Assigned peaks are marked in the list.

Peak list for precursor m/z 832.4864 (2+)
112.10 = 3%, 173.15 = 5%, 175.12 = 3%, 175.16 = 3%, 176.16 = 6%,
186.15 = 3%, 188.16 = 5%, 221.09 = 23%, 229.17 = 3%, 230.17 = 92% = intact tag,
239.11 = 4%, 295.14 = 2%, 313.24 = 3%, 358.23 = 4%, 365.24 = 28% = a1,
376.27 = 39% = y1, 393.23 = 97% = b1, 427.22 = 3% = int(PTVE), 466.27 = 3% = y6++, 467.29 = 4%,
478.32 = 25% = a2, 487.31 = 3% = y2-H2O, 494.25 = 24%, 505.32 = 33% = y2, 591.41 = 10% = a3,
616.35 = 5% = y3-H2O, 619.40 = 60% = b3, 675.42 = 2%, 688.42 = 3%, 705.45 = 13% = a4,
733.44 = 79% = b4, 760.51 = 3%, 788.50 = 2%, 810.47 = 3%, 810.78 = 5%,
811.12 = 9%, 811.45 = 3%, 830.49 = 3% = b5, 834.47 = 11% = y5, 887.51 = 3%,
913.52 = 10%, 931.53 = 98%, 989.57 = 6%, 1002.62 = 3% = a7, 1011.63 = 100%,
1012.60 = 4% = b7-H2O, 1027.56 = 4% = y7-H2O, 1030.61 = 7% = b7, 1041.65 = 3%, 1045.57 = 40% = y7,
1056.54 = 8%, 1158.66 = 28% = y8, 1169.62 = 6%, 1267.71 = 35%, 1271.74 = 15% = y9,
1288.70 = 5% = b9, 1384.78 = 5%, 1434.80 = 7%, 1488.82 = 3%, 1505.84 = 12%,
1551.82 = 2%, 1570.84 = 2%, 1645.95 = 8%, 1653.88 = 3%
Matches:
1. (+229.16)-YIINPTVEEK(+229.16)	99%
Mods: a TMT 6/10/11-plex tag on the N-terminus and a TMT 6/10/11-plex tag on K10 | Elemental formula: C71[13C]8H128N14[15N]2O22 | Precursor error: -0.9 ppm | Matched intensity: 58% | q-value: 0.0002 | From protein: Polyribonucleotide nucleotidyltransferase (pnp, Q99UJ8) | Residues: 161-170 | Precursor neutral mass: 1662.958 Da | Order not shown by the fragments: T6-V7

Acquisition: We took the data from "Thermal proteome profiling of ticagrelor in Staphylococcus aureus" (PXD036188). Material from Staphylococcus aureus was analysed. Cells or lysate treated with ticagrelor doses, heated across a temperature range; soluble protein collected, processed by modified SP3, trypsin-digested, TMT-labelled, analysed by shotgun LC-MS/MS on a Q Exactive Orbitrap. Enzyme used for proteolysis: trypsin. Instrument = Q Exactive.